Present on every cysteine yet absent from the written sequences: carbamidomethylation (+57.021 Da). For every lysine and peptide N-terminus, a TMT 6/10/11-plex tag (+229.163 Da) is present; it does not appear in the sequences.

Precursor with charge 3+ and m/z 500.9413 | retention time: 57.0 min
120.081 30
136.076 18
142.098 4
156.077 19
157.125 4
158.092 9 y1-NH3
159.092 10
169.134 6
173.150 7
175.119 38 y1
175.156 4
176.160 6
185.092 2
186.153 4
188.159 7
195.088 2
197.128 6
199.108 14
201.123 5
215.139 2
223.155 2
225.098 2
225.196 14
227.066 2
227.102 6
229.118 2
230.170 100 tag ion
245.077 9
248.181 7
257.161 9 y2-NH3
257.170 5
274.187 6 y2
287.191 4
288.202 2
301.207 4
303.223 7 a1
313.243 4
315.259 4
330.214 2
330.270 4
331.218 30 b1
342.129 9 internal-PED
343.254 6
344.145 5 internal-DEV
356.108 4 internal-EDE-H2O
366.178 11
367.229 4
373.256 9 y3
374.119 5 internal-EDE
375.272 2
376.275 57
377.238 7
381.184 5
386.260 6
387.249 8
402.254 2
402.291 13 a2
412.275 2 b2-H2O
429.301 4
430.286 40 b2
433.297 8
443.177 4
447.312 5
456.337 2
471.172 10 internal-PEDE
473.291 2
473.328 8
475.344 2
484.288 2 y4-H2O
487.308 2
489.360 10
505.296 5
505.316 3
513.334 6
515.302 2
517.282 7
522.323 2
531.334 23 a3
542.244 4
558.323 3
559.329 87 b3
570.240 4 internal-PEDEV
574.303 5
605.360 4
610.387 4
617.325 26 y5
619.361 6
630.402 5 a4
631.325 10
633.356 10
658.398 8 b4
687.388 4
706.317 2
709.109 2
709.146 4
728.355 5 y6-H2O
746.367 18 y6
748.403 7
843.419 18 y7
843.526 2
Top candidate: TVEVPEDEVVR
Estimated confidence: near certain
Modified residues: only the fixed ones | Monoisotopic mass: 1499.8034 Da | Precursor error: -0.9 ppm | Intensity explained: 51% | Protein: Protein LYRIC (Mtdh, Q80WJ7) | Residues: 131-141 | Stretches of unproven order: D7-E8

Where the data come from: Sample origin: Mus musculus. Sample conditions: material: liver. Enzymatic digestion was performed using trypsin. For these measurements the instrument was Q Exactive HF.